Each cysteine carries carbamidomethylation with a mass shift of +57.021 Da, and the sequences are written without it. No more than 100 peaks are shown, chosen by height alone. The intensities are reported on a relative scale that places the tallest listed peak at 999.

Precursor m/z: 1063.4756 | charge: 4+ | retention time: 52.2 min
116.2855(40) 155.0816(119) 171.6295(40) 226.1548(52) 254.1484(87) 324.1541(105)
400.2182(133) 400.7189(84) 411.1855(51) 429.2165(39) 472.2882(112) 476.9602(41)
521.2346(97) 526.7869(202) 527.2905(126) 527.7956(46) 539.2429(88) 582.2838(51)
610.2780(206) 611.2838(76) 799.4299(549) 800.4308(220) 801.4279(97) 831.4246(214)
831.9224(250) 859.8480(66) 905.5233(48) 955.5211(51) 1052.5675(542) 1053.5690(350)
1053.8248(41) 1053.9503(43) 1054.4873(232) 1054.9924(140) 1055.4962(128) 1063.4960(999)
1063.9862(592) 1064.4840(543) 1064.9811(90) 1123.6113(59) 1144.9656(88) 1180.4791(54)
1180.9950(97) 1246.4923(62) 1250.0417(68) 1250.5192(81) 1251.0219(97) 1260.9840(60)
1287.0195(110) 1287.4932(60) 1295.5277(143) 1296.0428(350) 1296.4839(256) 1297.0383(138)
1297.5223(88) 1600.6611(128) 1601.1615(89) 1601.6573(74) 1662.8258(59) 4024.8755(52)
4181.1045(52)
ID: GHHWQGPACENGCQVTGTFYACAPPESQAPGVPTEPSIR - 60%; else none of these - 40%
Neutral mass: 4249.873 Da
Fragment annotation:
* 472.2882 = y_4
* 799.4299 = y_7
* 400.2182 = y_7(2+)
* 955.5211 = y_9
* 1052.5675 = y_10
* 526.7869 = y_10(2+)
* 1123.6113 = y_11
* 831.4246 = y_16(2+)
* 859.8480 = b_15(2+)
* 1295.5277 = b_23(2+)
* 1287.0195 = b_23-17(2+)
* 155.0816 = internal GP
* 254.1484 = internal PGV
* 324.1541 = internal PPE
* 411.1855 = internal PPES
* 539.2429 = internal PPESQ
* 610.2780 = internal PPESQA
* 400.7189 = y_7(2+) isotope
* 527.2905 = y_10(2+) isotope
* 527.7956 = y_10(2+) 2nd isotope
* 611.2838 = internal PPESQA isotope
* 800.4308 = y_7 isotope
* 801.4279 = y_7 2nd isotope
* 831.9224 = y_16(2+) isotope
* 1053.5690 = y_10 isotope

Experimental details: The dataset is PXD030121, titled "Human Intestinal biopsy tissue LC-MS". organism=Homo sapiens. The sample: material: colon biopsy tissue; clinical group: severe ulcerative colitis; treatment: none (no infliximab history). Enzyme: trypsin. The instrument in this experiment was Orbitrap Exploris 480; ions were fragmented by HCD.